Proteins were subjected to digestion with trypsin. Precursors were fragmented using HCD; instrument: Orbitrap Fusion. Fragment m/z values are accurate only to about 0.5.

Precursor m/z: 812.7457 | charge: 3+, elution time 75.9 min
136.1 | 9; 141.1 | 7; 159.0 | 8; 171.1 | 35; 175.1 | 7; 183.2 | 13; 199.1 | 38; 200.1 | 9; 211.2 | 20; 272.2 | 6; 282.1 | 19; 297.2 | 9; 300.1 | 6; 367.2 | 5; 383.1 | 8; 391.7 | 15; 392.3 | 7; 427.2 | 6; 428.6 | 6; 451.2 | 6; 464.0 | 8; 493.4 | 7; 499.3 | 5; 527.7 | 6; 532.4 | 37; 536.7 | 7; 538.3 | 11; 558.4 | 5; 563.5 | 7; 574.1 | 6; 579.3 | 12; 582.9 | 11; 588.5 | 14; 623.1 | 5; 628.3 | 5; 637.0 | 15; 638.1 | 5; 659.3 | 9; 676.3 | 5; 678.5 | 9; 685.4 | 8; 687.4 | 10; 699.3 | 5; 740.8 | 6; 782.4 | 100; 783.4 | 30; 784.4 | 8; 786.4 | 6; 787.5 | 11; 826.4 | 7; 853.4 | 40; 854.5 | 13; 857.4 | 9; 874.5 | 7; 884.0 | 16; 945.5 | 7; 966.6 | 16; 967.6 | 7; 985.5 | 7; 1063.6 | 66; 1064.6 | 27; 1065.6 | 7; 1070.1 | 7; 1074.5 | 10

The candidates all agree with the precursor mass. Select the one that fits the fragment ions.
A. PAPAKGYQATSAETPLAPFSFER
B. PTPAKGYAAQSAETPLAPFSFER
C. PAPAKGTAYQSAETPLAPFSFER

Choice B, PTPAKGYAAQSAETPLAPFSFER.

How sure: 0.99
Annotation: 136.1 (Imm-Y), 171.1 (a2), 175.1 (y1), 199.1 (b2), 367.2 (b4), 391.7 (y6^2), 427.2 (y7^2), 451.2 (y3), 493.4 (b10^2), 532.4 (y9^2), 538.3 (y4), 563.5 (b12-18^2), 582.9 (y10^2), 637.0 (b13^2), 678.5 (b14-18^2), 685.4 (y5), 687.4 (b14^2 or a7), 782.4 (y6), 783.4 (y6 isotope), 786.4 (b8), 853.4 (y7), 854.5 (y7 isotope), 857.4 (b9), 966.6 (y8), 985.5 (b10), 1063.6 (y9), 1064.6 (y9 isotope)